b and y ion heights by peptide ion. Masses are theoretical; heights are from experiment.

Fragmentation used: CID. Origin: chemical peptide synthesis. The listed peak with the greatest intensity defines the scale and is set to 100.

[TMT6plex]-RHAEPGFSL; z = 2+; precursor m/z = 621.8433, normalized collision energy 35
```
219.134	3% "y(2)+";
362.209	29% "b(4)++";
366.202	2% "y(3)+";
386.271	13% "b(1)+";
410.735	6% "b(5)++";
439.246	24% "b(6)++";
512.780	65% "b(7)++";
520.277	82% "y(5)+";
523.330	5% "b(2)+";
556.296	36% "b(8)++";
594.367	22% "b(3)+";
649.319	1% "y(6)+";
723.410	100% "b(4)+";
857.415	6% "y(8)+";
877.484	5% "b(6)+";
1024.553	6% "b(7)+"
```

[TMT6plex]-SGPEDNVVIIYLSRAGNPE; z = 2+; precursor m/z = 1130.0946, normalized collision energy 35
```
317.202	1% "b(1)+";
374.224	4% "b(2)+";
416.178	1% "y(4)+";
471.276	2% "b(3)+";
503.751	3% "y(9)++";
600.319	10% "b(4)+";
616.835	3% "y(11)++";
643.316	8% "y(6)+";
715.346	65% "b(5)+";
715.904	10% "y(13)++";
730.348	10% "y(7)+";
772.925	9% "y(14)++";
829.389	19% "b(6)+";
830.439	9% "y(15)++";
843.432	14% "y(8)+";
886.991	15% "b(14)++";
894.960	8% "y(16)++";
922.509	18% "b(15)++";
928.457	30% "b(7)+";
943.486	8% "y(17)++";
951.020	35% "b(16)++";
971.997	17% "y(18)++";
1006.495	40% "y(9)+";
1008.042	100% "b(17)++";
1027.526	38% "b(8)+";
1056.568	31% "b(18)++";
1119.579	10% "y(10)+";
1140.610	20% "b(9)+";
1232.663	24% "y(11)+";
1253.694	24% "b(10)+";
1331.732	24% "y(12)+";
1416.757	11% "b(11)+";
1430.800	7% "y(13)+";
1529.841	6% "b(12)+";
1544.843	57% "y(14)+";
1616.873	3% "b(13)+";
1659.870	9% "y(15)+";
1772.974	1% "b(14)+";
1788.913	2% "y(16)+";
1844.011	1% "b(15)+";
1885.965	5% "y(17)+";
1901.033	2% "b(16)+";
1942.987	7% "y(18)+"
```

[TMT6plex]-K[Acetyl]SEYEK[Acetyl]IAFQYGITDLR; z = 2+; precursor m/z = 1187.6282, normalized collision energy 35
```
400.276	27% "b(1)+";
403.230	5% "y(3)+";
483.256	1% "y(8)++";
487.308	16% "b(2)+";
504.278	9% "y(4)+";
592.309	2% "y(10)++";
616.350	42% "b(3)+";
617.362	20% "y(5)+";
631.845	7% "b(8)++";
648.851	4% "y(11)++";
674.383	17% "y(6)+";
705.379	2% "b(9)++";
733.904	8% "y(12)++";
769.409	3% "b(10)++";
779.414	29% "b(4)+";
798.425	7% "y(13)++";
837.446	30% "y(7)+";
850.940	4% "b(11)++";
879.451	35% "b(12)++";
908.456	51% "b(5)+";
935.993	5% "b(13)++";
944.478	86% "y(15)++";
965.505	34% "y(8)+";
986.517	10% "b(14)++";
987.994	14% "y(16)++";
1044.030	14% "b(15)++";
1078.562	100% "b(6)+";
1100.572	14% "b(16)++";
1112.573	41% "y(9)+";
1191.646	20% "b(7)+";
1262.683	38% "b(8)+";
1296.695	24% "y(11)+";
1409.751	18% "b(9)+";
1466.800	21% "y(12)+";
1537.810	15% "b(10)+";
1595.843	10% "y(13)+";
1700.873	8% "b(11)+";
1757.895	1% "b(12)+";
1758.906	10% "y(14)+";
1870.979	5% "b(13)+";
1887.949	4% "y(15)+";
1972.026	2% "b(14)+";
1974.981	8% "y(16)+"
```

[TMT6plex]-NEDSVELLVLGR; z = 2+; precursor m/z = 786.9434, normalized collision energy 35
```
344.213	13% "b(1)+";
345.224	7% "y(3)+";
400.255	2% "y(7)++";
444.293	8% "y(4)+";
473.256	16% "b(2)+";
493.306	1% "y(9)++";
550.819	4% "y(10)++";
557.377	7% "y(5)+";
588.283	85% "b(3)+";
615.340	2% "y(11)++";
670.461	32% "y(6)+";
675.315	14% "b(4)+";
774.383	16% "b(5)+";
799.504	8% "y(7)+";
898.572	9% "y(8)+";
903.426	54% "b(6)+";
985.604	100% "y(9)+";
1016.510	28% "b(7)+";
1100.631	28% "y(10)+";
1129.594	24% "b(8)+";
1228.662	16% "b(9)+";
1229.674	17% "y(11)+";
1341.746	4% "b(10)+";
1398.768	10% "b(11)+"
```

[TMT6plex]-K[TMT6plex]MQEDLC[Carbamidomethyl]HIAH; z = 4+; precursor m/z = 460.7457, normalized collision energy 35
```
156.077	11% "y(1)+";
227.114	4% "y(2)+";
239.132	4% "y(4)++";
250.795	2% "y(6)+++";
294.218	2% "b(1)++";
319.147	4% "y(5)++";
340.198	5% "y(3)+";
359.738	4% "b(2)++";
375.689	19% "y(6)++";
418.518	1% "y(10)+++";
423.767	9% "b(3)++";
433.203	9% "y(7)++";
477.257	13% "y(4)+";
488.289	9% "b(4)++";
497.724	2% "y(8)++";
500.928	22% "b(8)+++";
538.623	23% "b(9)+++";
545.802	100% "b(5)++";
561.753	11% "y(9)++";
562.302	37% "b(10)+++";
587.428	1% "b(1)+";
602.344	31% "b(6)++";
637.287	8% "y(5)+";
682.359	22% "b(7)++";
750.372	5% "y(6)+"
```

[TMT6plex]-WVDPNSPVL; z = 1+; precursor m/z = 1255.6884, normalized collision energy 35
```
416.250	8% "b(1)+";
515.318	10% "b(2)+";
626.351	4% "y(6)+";
630.345	100% "b(3)+";
741.378	3% "y(7)+";
840.446	1% "y(8)+";
841.441	10% "b(5)+";
928.473	24% "b(6)+";
1025.525	4% "b(7)+";
1124.594	39% "b(8)+"
```

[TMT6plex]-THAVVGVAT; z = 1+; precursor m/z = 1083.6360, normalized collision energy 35
```
331.218	1% "b(1)+";
468.277	9% "b(2)+";
539.314	25% "b(3)+";
638.382	47% "b(4)+";
737.451	55% "b(5)+";
753.425	4% "y(8)+";
794.472	38% "b(6)+";
893.541	100% "b(7)+";
964.578	82% "b(8)+"
```

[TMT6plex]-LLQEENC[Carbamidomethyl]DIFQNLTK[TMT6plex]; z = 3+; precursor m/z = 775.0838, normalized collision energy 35
```
343.254	12% "b(1)+";
376.276	57% "y(1)+";
416.758	5% "y(5)++";
456.338	10% "b(2)+";
477.323	100% "y(2)+";
490.292	19% "y(6)++";
546.834	5% "y(7)++";
584.397	7% "b(3)+";
590.407	29% "y(3)+";
604.348	10% "y(8)++";
684.363	12% "y(9)++";
704.450	31% "y(4)+";
713.440	14% "b(4)+";
741.385	10% "y(10)++";
805.906	14% "y(11)++";
832.509	29% "y(5)+";
842.482	14% "b(5)+";
934.456	2% "y(13)++";
956.525	10% "b(6)+";
979.577	14% "y(6)+";
1116.556	5% "b(7)+";
1231.583	17% "b(8)+";
1344.667	21% "b(9)+";
1491.735	7% "b(10)+"
```

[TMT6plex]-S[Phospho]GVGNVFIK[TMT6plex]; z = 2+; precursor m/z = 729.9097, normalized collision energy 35
```
376.276	92% "y(1)+";
397.169	44% "b(1)+";
454.190	5% "b(2)+";
489.360	50% "y(2)+";
553.258	47% "b(3)+";
610.280	16% "b(4)+";
636.428	90% "y(3)+";
735.497	19% "y(4)+";
823.391	33% "b(6)+";
849.540	24% "y(5)+";
906.561	91% "y(6)+";
970.460	26% "b(7)+";
1005.629	13% "y(7)+";
1062.651	100% "y(8)+";
1083.544	52% "b(8)+"
```

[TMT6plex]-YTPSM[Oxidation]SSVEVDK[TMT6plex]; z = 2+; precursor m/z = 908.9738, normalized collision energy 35
```
376.276	100% "y(1)+";
393.234	33% "b(1)+";
491.303	17% "y(2)+";
494.281	67% "b(2)+";
590.371	17% "y(3)+";
719.414	17% "y(4)+";
992.546	17% "y(7)+";
1227.576	17% "b(9)+";
1323.666	50% "y(10)+";
1441.672	50% "b(11)+"
```

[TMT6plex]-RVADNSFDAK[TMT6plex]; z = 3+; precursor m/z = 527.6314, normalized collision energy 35
```
193.639	3% "b(1)++";
243.174	2% "b(2)++";
278.692	4% "b(3)++";
336.206	90% "b(4)++";
355.208	1% "y(4)++";
376.276	27% "y(1)+";
386.271	7% "b(1)+";
393.227	10% "b(5)++";
398.724	2% "y(5)++";
436.743	15% "b(6)++";
447.313	65% "y(2)+";
455.745	5% "y(6)++";
485.340	11% "b(2)+";
510.277	37% "b(7)++";
513.259	36% "y(7)++";
548.777	1% "y(8)++";
556.377	4% "b(3)+";
562.340	33% "y(3)+";
567.791	100% "b(8)++";
598.311	2% "y(9)++";
603.309	10% "b(9)++";
671.404	6% "b(4)+";
709.408	10% "y(4)+";
785.447	2% "b(5)+";
796.440	5% "y(5)+";
872.479	4% "b(6)+";
910.483	28% "y(6)+";
1134.574	2% "b(8)+"
```

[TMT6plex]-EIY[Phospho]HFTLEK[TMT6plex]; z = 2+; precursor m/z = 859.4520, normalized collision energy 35
```
359.213	66% "b(1)+";
360.229	8% "y(4)++";
376.276	100% "y(1)+";
426.696	2% "b(4)++";
472.297	40% "b(2)+";
502.292	1% "y(6)++";
505.318	55% "y(2)+";
550.754	4% "b(6)++";
607.296	5% "b(7)++";
618.402	56% "y(3)+";
623.807	3% "y(7)++";
671.818	17% "b(8)++";
680.349	16% "y(8)++";
715.327	55% "b(3)+";
719.450	94% "y(4)+";
852.385	19% "b(4)+";
866.518	41% "y(5)+";
999.454	59% "b(5)+";
1003.577	70% "y(6)+";
1100.502	11% "b(6)+";
1213.586	27% "b(7)+";
1246.607	36% "y(7)+";
1342.628	97% "b(8)+";
1359.691	53% "y(8)+"
```